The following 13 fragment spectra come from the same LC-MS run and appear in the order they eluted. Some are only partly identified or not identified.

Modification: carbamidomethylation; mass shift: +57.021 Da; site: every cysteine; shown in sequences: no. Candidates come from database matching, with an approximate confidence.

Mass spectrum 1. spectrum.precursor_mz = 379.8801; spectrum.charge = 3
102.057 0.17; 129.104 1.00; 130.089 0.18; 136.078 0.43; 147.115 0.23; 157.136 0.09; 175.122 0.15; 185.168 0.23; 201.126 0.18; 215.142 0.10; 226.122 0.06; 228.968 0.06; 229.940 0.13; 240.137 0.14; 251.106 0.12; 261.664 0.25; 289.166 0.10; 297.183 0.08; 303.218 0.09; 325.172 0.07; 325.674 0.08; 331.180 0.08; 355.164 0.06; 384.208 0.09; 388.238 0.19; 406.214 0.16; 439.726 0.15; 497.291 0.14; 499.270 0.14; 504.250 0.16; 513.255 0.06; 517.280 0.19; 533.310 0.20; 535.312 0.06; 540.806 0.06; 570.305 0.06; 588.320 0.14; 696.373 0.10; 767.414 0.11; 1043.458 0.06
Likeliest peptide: GS(-18.01)GRPIAEVNR (0.30) or GSGRPIAE(-18.01)VNR (0.15)
Neutral mass: 1136.618 Da
Interpreted peaks for the first candidate:
517.280,y4
388.238,y3
102.057,imm(E)
175.122,y1
497.291,y9-H2O^2+
499.270,y4-H2O
588.320,y5
289.166,y2
570.305,y5-H2O
540.806,y10^2+

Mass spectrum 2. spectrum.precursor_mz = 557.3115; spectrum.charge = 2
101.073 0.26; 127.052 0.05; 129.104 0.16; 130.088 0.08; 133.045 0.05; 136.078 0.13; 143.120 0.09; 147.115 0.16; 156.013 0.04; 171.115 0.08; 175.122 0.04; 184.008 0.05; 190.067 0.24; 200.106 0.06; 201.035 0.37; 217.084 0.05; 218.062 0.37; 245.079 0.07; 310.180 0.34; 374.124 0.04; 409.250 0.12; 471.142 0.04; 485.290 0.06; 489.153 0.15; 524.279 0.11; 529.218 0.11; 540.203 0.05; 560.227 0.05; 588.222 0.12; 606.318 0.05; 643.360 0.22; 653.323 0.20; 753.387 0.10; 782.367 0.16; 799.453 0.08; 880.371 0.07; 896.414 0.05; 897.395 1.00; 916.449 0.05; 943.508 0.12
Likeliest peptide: VAGSGVSAGGPVR (0.85)
Mods: none
Calculated mass: 1112.5938 Da
Share of listed intensity explained: 12%
Bonds covered: 5 of 12
Neutral mass: 1112.608 Da
Interpreted peaks:
643.360,y7
943.508,y11
143.120,a2
171.115,b2
799.453,y9
485.290,y5
175.122,y1

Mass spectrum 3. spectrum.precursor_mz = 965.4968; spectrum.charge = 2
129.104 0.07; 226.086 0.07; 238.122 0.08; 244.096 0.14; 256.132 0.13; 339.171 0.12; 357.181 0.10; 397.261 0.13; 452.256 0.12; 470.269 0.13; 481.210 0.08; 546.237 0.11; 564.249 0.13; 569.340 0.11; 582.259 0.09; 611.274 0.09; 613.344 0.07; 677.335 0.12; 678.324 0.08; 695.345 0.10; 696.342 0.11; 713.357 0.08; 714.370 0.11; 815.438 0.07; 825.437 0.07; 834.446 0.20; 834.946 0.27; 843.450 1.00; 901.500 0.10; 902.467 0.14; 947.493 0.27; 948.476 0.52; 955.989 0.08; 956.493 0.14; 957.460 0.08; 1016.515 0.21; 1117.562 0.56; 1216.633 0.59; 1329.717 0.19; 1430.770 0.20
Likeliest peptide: ENPGTTIVTNSTTSEHLK picked at isotope +1 (0.99)
Mods: none
Calculated mass: 1927.9487 Da
Share of listed intensity explained: 73%
Bonds covered: 10 of 17
Neutral mass: 1928.979 Da (M+1 peak)
Interpreted peaks:
843.450,y16^2+
1216.633,y11
1117.562,y10
834.946,y16-H2O^2+ isotope
1016.515,y9
1430.770,y13
834.446,y16-H2O^2+
1329.717,y12
902.467,y8
956.493,p-H2O^2+ isotope
244.096,b2
470.269,int PGTTI
397.261,y3
256.132,int PGT
696.342,b7-H2O isotope
569.340,int PGTTIV
695.345,b7-H2O
357.181,int PGTT
582.259,b6-H2O
713.357,b7
955.989,p-H2O^2+
481.210,b5-H2O
238.122,int PGT-H2O
613.344,y5
226.086,b2-H2O
129.104,y1-H2O
815.438,y7

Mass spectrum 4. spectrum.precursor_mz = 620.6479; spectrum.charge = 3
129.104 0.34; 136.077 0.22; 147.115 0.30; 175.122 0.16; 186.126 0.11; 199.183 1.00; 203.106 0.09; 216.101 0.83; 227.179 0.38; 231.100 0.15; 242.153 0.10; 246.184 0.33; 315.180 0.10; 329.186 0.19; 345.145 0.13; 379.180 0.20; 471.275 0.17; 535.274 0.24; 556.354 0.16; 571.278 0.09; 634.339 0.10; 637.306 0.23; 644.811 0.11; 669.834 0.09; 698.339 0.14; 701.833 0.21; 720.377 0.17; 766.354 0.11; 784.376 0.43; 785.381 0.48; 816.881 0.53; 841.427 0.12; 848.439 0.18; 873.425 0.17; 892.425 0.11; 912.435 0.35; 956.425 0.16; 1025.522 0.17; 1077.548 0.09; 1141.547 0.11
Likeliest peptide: ILTENFGKEEYGVGM(+15.99)R picked at isotope +1 (0.99)
Mods: oxidation on M15
Calculated mass: 1857.8931 Da
Share of listed intensity explained: 55%
Bonds covered: 11 of 15
Neutral mass: 1858.922 Da (M+1 peak)
Interpreted peaks:
199.183,a2
816.881,y14^2+
227.179,b2
535.274,y5
136.077,imm(Y)
701.833,y12^2+
379.180,y3
471.275,y5-CH4SO
873.425,y15^2+
175.122,y1
956.425,y8
231.100,int TE
698.339,y6
345.145,int TEN
841.427,y15-CH4SO^2+
644.811,y11^2+
186.126,int GK
766.354,y13^2+
892.425,y8-CH4SO
1141.547,y10
634.339,y6-CH4SO
315.180,y3-CH4SO
1077.548,y10-CH4SO
203.106,int TE-CO
571.278,y10^2+
669.834,y12-CH4SO^2+

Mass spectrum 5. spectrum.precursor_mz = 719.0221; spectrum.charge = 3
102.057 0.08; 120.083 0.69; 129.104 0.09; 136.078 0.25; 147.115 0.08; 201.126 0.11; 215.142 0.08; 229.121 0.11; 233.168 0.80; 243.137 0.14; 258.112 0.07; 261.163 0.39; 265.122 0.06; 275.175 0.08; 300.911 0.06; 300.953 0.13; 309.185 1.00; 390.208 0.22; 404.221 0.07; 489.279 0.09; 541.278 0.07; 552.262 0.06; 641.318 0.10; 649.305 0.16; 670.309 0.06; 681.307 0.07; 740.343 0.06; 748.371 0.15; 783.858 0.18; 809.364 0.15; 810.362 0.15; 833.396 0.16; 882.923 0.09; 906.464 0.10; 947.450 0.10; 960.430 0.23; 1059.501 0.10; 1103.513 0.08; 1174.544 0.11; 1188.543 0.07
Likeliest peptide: FLEVVSYQEVSNM(+15.99)AHEGAK picked at isotope +1 (0.99)
Mods: oxidation on M13
Calculated mass: 2153.0099 Da
Share of listed intensity explained: 64%
Bonds covered: 12 of 18
Neutral mass: 2154.044 Da (M+1 peak)
Interpreted peaks:
233.168,a2
120.083,imm(F)
261.163,b2
136.078,imm(Y)
960.430,y9
390.208,b3
783.858,y14^2+
833.396,y15^2+
243.137,int LE
201.126,y2-NH3
229.121,int EV
947.450,y17^2+
1059.501,y10
489.279,b4
882.923,y16^2+
129.104,y1-H2O
147.115,y1
102.057,imm(E)
215.142,int LE-CO
275.175,y3
258.112,int QE
404.221,y4
541.278,y5
1188.543,y11
740.343,y13^2+

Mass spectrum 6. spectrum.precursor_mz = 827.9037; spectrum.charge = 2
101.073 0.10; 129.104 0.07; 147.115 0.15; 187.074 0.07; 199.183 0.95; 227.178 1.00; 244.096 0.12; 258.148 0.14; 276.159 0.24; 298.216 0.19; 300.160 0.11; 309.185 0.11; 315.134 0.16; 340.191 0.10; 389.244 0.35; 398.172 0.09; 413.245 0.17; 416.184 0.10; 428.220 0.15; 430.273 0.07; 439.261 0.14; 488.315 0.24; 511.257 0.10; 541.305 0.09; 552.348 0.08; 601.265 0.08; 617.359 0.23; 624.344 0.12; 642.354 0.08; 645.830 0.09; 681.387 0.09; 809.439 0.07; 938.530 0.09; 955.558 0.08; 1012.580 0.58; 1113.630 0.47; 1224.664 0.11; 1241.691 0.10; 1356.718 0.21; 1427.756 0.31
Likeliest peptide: EYAPNEYEIIAGER picked at isotope +1 (0.55)
Neutral mass: 1653.793 Da (M+1 peak)
Interpreted peaks:
645.830,y11^2+

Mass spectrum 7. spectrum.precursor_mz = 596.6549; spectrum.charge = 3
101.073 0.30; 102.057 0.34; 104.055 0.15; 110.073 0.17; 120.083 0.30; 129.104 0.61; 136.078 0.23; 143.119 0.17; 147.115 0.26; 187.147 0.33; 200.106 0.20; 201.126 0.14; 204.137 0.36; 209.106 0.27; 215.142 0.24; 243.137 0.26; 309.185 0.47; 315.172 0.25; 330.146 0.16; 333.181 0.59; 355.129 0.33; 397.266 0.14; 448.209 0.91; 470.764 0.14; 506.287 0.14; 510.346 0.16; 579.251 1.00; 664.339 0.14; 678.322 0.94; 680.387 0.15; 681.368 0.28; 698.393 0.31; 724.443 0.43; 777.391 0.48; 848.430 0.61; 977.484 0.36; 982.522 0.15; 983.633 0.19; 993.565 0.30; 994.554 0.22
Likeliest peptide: QKEIAQLEAVVMN(+0.98)EGK (0.99)
Mods: deamidation on N13
Calculated mass: 1786.9135 Da
Share of listed intensity explained: 67%
Bonds covered: 9 of 15
Neutral mass: 1786.943 Da
Interpreted peaks:
579.251,y5
678.322,y6
448.209,y4
129.104,y1-H2O
848.430,y8
333.181,y3
777.391,y7
204.137,y2
102.057,imm(E)
698.393,b6
120.083,b2-H2O^2+
101.073,a1
681.368,b6-NH3
147.115,y1
243.137,int EI
315.172,y3-H2O
215.142,int EI-CO
200.106,int AQ
680.387,b6-H2O
104.055,imm(M)
470.764,b8^2+
506.287,b9^2+

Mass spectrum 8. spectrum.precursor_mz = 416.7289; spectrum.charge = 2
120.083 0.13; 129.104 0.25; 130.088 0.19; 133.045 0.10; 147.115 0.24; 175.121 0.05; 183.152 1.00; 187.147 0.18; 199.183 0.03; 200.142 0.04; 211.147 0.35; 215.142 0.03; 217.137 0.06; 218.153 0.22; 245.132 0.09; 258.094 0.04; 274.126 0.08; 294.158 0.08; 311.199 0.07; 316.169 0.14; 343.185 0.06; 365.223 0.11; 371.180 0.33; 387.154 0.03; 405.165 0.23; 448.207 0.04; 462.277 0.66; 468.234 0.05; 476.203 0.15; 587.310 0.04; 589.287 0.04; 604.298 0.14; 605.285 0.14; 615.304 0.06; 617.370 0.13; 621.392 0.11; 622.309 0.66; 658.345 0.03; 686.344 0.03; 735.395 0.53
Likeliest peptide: PLCPFAK (0.99)
Mods: only the fixed ones
Calculated mass: 831.4313 Da
Share of listed intensity explained: 87%
Bonds covered: 6 of 6
Neutral mass: 831.443 Da
Interpreted peaks:
183.152,a2
462.277,y4
622.309,y5
735.395,y6
211.147,b2
371.180,b3
129.104,y1-H2O
147.115,y1
405.165,int CPF
218.153,y2
130.088,y1-NH3
476.203,int CPFA
316.169,int PFA
605.285,y5-NH3
120.083,imm(F)
365.223,y3
133.045,imm(C(cam))
245.132,int PF
274.126,int LC
217.137,int PF-CO
615.304,b5
343.185,a3
468.234,b4
200.142,y2-H2O
258.094,int CP
587.310,a5
686.344,b6
658.345,a6

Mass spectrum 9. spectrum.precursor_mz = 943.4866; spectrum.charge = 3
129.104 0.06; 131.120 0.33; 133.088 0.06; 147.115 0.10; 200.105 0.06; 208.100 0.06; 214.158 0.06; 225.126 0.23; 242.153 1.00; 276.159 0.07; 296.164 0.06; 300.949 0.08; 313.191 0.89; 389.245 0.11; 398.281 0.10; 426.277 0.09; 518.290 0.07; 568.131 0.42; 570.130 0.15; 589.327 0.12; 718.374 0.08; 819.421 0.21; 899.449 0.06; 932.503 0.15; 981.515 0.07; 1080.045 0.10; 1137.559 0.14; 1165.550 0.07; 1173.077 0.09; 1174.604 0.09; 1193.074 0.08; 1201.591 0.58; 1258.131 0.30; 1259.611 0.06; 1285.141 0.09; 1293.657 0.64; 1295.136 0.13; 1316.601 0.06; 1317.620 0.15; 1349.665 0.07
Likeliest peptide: LQALGADVERVNEEENQLTEAELEK picked at isotope +1 (0.99)
Mods: none
Calculated mass: 2826.3883 Da
Share of listed intensity explained: 76%
Bonds covered: 15 of 24
Neutral mass: 2827.438 Da (M+1 peak)
Interpreted peaks:
242.153,b2
313.191,b3
1293.657,y23^2+
1201.591,y21^2+
1258.131,y22^2+
225.126,b2-NH3
819.421,y7
932.503,y8
1137.559,y19^2+
589.327,y5
389.245,y3
147.115,y1
398.281,a4
1080.045,y18^2+
426.277,b4
1174.604,y10
1173.077,y20^2+
1285.141,y23-NH3^2+
718.374,y6
1193.074,y21-NH3^2+
276.159,y2
518.290,y4
296.164,b3-NH3
129.104,y1-H2O
200.105,int QA
214.158,a2

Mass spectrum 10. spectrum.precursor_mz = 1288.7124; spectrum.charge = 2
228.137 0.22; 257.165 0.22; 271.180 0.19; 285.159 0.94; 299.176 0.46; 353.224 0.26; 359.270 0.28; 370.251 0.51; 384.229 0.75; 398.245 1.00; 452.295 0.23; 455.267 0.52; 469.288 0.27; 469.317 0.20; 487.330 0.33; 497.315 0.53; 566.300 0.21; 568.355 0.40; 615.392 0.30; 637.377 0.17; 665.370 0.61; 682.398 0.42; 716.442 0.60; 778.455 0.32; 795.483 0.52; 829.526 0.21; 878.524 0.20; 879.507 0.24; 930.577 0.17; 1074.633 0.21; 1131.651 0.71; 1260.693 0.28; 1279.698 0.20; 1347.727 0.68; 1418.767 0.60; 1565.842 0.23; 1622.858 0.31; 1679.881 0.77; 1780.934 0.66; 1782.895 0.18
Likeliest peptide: IGGAVVANLTGGFASEGGSTLTQQLVK picked at isotope +1 (0.99)
Mods: none
Calculated mass: 2574.3653 Da
Share of listed intensity explained: 87%
Bonds covered: 21 of 26
Neutral mass: 2575.410 Da (M+1 peak)
Interpreted peaks:
398.245,b5
285.159,int VAN
1679.881,y17
384.229,int VVAN
1131.651,y11
1347.727,y13
1780.934,y18
665.370,b8-NH3
1418.767,y14
716.442,y6
497.315,b6
795.483,b9
370.251,a5
299.176,b4
682.398,b8
568.355,b7
487.330,y4
778.455,b9-NH3
1622.858,y16
615.392,y5
1260.693,y12
359.270,y3
879.507,b10-NH3
1565.842,y15
228.137,b3
1074.633,y10
829.526,y7
469.317,y4-H2O
878.524,b10-H2O
1279.698,p-NH3^2+
271.180,a4
930.577,y8

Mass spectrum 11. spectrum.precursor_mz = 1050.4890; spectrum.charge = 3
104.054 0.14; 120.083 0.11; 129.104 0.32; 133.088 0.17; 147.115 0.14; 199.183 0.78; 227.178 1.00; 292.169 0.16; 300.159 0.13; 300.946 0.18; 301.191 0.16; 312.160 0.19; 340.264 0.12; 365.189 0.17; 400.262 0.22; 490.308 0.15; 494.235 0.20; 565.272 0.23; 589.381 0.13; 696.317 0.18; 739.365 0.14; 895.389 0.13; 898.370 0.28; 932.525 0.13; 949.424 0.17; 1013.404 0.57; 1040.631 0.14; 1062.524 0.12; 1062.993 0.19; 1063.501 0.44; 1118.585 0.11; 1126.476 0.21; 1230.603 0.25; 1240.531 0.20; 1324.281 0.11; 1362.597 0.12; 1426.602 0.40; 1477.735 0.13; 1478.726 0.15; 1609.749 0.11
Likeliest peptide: YKVVVDDIADTEEMLGENLDSDMAEM(+15.99)AK picked at isotope +2 (0.99)
Mods: oxidation on M26
Calculated mass: 3146.3981 Da
Share of listed intensity explained: 48%
Bonds covered: 15 of 27
Neutral mass: 3148.445 Da (M+2 peak)
Interpreted peaks:
1013.404,y9
1426.602,y13
129.104,y1-H2O
898.370,y8
565.272,y5
1240.531,y11
494.235,y4
696.317,y6
365.189,y3
301.191,y3-CH4SO
292.169,b2
490.308,b4
1478.726,b13 isotope
104.054,imm(M)
739.365,b13^2+
147.115,y1
300.159,int DIA
589.381,b5
932.525,b8
1477.735,b13
1362.597,y13-CH4SO
1118.585,b10

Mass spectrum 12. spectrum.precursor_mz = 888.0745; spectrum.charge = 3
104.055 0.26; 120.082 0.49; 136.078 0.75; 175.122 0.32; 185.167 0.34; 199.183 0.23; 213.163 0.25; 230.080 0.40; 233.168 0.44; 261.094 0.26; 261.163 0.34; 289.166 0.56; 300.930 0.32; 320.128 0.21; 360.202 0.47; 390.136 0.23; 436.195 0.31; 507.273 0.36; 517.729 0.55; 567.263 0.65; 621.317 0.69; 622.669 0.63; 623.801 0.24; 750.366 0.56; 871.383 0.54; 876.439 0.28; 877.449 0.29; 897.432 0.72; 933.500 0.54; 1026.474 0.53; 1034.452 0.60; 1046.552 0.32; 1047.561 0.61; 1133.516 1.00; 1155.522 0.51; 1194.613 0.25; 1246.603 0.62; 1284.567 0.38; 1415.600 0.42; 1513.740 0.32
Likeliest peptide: DDRAPNMAYVIMEEEFENFANR picked at isotope +1 (0.99)
Mods: none
Calculated mass: 2660.1635 Da
Share of listed intensity explained: 71%
Bonds covered: 14 of 21
Neutral mass: 2661.202 Da (M+1 peak)
Interpreted peaks:
1133.516,b10
136.078,imm(Y)
897.432,y7
621.317,y5
567.263,b10^2+
1246.603,b11
1034.452,b9
750.366,y6
289.166,y2
517.729,b9^2+
871.383,b8
1026.474,y8
1155.522,y9
120.082,imm(F)
360.202,y3
1415.600,y11
1284.567,y10
507.273,y4
185.167,int VI-CO
175.122,y1
436.195,b8^2+
104.055,imm(M)
261.094,int ME
213.163,int VI
623.801,b11^2+
390.136,int MEE

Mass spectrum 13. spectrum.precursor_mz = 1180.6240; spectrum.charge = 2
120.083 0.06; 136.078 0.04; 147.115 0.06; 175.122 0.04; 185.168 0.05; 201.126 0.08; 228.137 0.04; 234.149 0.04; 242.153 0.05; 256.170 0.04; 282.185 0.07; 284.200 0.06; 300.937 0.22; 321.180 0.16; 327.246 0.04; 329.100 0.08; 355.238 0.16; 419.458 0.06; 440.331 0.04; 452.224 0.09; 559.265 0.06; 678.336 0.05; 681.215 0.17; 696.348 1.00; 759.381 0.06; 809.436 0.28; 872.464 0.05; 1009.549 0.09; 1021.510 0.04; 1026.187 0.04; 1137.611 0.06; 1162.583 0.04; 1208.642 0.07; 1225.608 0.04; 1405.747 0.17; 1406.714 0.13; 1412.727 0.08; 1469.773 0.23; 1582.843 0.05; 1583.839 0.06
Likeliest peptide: VTVQTM(+15.99)TLGGFAQSILPFMSSK picked at isotope +1 (0.99)
Mods: oxidation on M6
Calculated mass: 2358.1963 Da
Share of listed intensity explained: 64%
Bonds covered: 13 of 21
Neutral mass: 2359.233 Da (M+1 peak)
Interpreted peaks:
696.348,y6
809.436,y7
1469.773,y14
321.180,y3
1009.549,y9
452.224,y4
201.126,b2
1412.727,y13
1208.642,y11
282.185,b3-H2O
1583.839,y15 isotope
120.083,imm(F)
1137.611,y10
759.381,b7-H2O
147.115,y1
678.336,y6-H2O
872.464,b8-H2O
1582.843,y15
234.149,y2
228.137,int VQ
1021.510,y19-H2O^2+

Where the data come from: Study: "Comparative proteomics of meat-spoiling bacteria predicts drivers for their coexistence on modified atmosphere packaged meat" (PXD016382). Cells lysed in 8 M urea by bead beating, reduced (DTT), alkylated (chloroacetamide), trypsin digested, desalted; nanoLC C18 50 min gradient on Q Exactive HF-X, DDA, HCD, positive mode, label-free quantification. Digested with trypsin. Recorded with HCD fragmentation (instrument: Q Exactive HF-X).